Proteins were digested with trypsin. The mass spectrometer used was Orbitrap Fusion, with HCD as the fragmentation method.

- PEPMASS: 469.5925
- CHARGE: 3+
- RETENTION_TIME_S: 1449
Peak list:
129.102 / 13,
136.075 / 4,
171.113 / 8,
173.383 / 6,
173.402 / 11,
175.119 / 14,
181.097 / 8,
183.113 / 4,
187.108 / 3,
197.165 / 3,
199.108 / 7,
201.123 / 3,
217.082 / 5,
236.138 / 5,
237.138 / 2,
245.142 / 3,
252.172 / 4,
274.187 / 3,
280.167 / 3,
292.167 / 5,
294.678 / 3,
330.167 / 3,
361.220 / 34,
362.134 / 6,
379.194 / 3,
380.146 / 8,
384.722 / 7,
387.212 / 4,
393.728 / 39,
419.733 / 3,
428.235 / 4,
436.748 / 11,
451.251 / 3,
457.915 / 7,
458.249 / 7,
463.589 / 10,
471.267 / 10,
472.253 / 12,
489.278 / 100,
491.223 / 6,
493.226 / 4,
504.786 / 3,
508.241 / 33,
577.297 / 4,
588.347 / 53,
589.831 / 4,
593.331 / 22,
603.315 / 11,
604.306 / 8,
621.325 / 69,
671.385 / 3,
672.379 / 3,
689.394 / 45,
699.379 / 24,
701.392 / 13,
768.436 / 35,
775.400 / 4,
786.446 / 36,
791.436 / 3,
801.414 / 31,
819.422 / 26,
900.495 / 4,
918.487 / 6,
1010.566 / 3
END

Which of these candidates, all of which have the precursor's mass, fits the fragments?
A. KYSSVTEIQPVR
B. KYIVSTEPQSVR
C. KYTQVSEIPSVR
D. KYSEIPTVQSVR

KYSEIPTVQSVR, candidate D. Compare the matched b and y ions: 5 for A, 7 for B, 4 for C and 16 for D.

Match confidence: 0.99
Fragment annotation: 136.075 (Imm-Y), 171.113 (internal PT-CO), 175.119 (y1+), 181.097 (b3-H2O++), 183.113 (internal TV-H2O), 187.108 (internal SV), 199.108 (internal PT), 201.123 (internal TV), 217.082 (internal SE), 236.138 (y4-H2O++), 245.142 (y4++), 274.187 (y2+), 292.167 (b2+), 294.678 (y5++), 330.167 (internal SEI), 361.220 (y3+), 362.134 (internal YSE-H2O), 379.194 (b3+), 380.146 (internal YSE), 384.722 (y7-H2O++), 393.728 (y7++), 463.589 (precursor-H2O+++), 471.267 (y4-H2O+), 472.253 (y4-NH3+), 489.278 (y4+), 493.226 (internal YSEI), 508.241 (b4+), 588.347 (y5+), 593.331 (a5+), 603.315 (b5-H2O+), 621.325 (b5+), 671.385 (y6-H2O+), 689.394 (y6+), 768.436 (y7-H2O+), 786.446 (y7+), 791.436 (a7+), 801.414 (b7-H2O+), 819.422 (b7+), 918.487 (b8+), 1010.566 (y9-H2O+)